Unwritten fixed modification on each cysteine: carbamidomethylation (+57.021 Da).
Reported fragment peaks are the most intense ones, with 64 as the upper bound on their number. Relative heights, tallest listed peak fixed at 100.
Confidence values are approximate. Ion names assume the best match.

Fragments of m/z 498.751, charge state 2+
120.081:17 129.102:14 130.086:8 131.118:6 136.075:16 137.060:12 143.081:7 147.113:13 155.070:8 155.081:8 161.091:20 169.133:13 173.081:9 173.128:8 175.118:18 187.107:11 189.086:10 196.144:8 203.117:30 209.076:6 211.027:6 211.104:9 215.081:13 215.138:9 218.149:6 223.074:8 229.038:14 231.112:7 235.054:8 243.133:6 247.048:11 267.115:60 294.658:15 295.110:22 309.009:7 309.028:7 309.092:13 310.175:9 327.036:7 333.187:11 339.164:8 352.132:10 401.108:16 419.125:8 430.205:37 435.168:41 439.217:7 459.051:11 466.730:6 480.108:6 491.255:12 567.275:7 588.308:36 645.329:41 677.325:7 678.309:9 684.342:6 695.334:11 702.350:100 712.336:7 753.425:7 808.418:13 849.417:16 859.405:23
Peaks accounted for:
- y1, 147.113
- y2, 310.175
- y3, 439.217
- y4, 567.275
- y5, 695.334
- y6, 808.418
- b2, 189.086
- y1-H2O, 129.102
- y1-NH3, 130.086
- y5-H2O, 677.325
- y5-NH3, 678.309
- y5-H2O++, 339.164
- a2, 161.091
- immonium Y, 136.075
Sequence: TSLQQEYK
Confidence: probable
Monoisotopic mass: 995.4924 Da | Intensity explained: 16% | Backbone bonds with an ion: 6 of 7 | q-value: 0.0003 | Protein: Focal adhesion kinase 1 (PTK2, Q05397) | Location: 1010-1017 | Measured neutral mass: 995.487 Da | Specificity: one end was not made by the enzyme

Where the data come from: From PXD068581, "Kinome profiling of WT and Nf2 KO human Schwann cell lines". Species sampled: Homo sapiens. Recorded for this sample: strain: hTERT ipn02.3 2lambda Schwann cell line; material: cultured Schwann cells; genotype: NF2 knockout; clone: NF2 knockout clone 3; medium: DMEM with 10% fetal bovine serum; extract: multiplexed kinase inhibitor bead (MIB) enrichment. Proteolysis: trypsin. The spectra come from Q Exactive HF, and fragmentation was by HCD.